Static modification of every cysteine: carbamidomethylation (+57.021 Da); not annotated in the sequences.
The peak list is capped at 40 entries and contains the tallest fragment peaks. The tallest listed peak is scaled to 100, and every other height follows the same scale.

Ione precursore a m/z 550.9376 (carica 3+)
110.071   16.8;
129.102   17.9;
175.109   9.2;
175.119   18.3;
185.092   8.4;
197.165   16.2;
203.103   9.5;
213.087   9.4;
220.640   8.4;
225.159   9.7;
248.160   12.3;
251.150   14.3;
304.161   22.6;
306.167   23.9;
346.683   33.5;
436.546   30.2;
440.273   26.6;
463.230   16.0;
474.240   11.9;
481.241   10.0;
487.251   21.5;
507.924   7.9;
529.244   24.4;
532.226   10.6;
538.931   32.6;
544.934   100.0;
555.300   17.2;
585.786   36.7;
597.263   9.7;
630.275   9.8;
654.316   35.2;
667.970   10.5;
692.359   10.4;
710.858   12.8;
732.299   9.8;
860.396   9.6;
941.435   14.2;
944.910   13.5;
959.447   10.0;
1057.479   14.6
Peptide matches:
* ETLHLSYDHDHKR (confidence 99%)
Modified residues: none
Mass error: -0.0 ppm
Backbone bonds with an ion: 9 of 12
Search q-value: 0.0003
From protein: Stress response protein NST1 (NST1, P53935)
Protein positions: 503-515
Fragment annotation: Imm-H (110.071) | y1 (175.119) | a2 (203.103) | b2-H2O (213.087) | y3 2+ (220.640) | int LH (251.150) | y5 2+ (346.683) | y10 3+ (436.546) | y3 (440.273) | b4-H2O (463.230) | y11 3+ (474.240) | b4 (481.241) | y12 3+ (507.924) | y8 2+ (529.244) | parent-H2O 3+ (544.934) | y4 (555.300) | y9 2+ (585.786) | b10-H2O 2+ (597.263) | y10 2+ (654.316) | y5 (692.359) | y11 2+ (710.858) | b8-H2O (941.435) | b8 (959.447) | y8 (1057.479)

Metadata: Taxon: Saccharomyces cerevisiae. Crosslinking mass spectrometry of recombinant budding yeast proteins to map how the shugoshin Sgo1 binds the condensin subunit Ycg1. Full-length Sgo1 with the condensin holo-complex, and an Sgo1 fragment (350-590) with a Ycg1-Brn1 subcomplex, were crosslinked with BS3 or EDC and the crosslinked bands were digested and analysed. Sample conditions: material: recombinant full-length Sgo1 with condensin holo-complex; treatment: BS3 crosslinking; extract: gel band, GluC then trypsin digest. The proteins underwent trypsin digestion. Data acquired on Orbitrap Fusion Lumos.